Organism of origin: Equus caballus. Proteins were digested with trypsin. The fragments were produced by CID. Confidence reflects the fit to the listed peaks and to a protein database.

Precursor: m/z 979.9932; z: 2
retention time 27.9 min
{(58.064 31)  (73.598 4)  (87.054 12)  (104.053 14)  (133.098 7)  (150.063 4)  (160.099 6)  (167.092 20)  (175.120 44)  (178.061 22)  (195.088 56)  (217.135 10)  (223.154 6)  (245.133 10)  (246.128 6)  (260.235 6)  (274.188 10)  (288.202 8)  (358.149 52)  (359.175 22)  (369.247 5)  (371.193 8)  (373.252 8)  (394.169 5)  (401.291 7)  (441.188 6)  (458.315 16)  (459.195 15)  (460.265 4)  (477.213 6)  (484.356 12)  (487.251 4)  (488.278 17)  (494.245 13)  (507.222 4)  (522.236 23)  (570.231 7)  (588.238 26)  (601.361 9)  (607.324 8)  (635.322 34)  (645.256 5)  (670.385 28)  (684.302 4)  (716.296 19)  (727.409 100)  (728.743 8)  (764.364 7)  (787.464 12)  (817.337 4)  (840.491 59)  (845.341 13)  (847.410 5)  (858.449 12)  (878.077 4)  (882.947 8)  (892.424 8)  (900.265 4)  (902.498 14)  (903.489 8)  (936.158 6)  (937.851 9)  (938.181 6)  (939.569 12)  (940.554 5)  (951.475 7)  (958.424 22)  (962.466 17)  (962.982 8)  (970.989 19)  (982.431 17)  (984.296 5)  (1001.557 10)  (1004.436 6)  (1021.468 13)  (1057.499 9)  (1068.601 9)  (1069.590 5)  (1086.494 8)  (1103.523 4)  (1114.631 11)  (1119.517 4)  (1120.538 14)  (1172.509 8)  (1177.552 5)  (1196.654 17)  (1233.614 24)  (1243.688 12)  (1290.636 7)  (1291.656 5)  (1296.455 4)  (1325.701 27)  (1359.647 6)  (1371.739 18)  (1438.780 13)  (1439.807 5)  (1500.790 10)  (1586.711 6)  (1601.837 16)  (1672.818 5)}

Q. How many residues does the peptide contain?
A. 18 residues in total.

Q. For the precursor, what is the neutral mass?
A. That works out to 1957.972 Da: (m/z − 1.00728) × 2.

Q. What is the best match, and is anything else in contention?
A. GHYTEGAELVDSVLDVVR (almost certain)

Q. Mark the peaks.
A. 167.09 [a2]; 175.12 [y1]; 195.09 [b2]; 274.19 [y2]; 358.15 [b3]; 371.19 [int. GAEL]; 373.25 [y3]; 441.19 [b4-H2O]; 459.20 [b4]; 488.28 [y4]; 570.23 [b5-H2O]; 588.24 [b5]; 601.36 [y5]; 645.26 [b6]; 716.30 [b7]; 787.46 [y7]; 817.34 [a8]; 845.34 [b8]; 882.95 [y16^2]; 902.50 [y8]; 951.48 [y17^2]; 958.42 [b9]; 970.99 [p-H2O^2]; 1001.56 [y9]; 1057.50 [b10]; 1114.63 [y10]; 1172.51 [b11]; 1243.69 [y11]; 1371.74 [y13]; 1500.79 [y14]; 1586.71 [b15]; 1601.84 [y15]

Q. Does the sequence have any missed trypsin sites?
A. No missed cleavages.

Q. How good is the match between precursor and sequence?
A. m/z calculated: 979.9945. Resulting error: -1.4 ppm.

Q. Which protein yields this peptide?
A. Tubulin beta chain (TUBB, A0A3Q2HYQ0), residues 163 to 180 (shared; other genes: 4).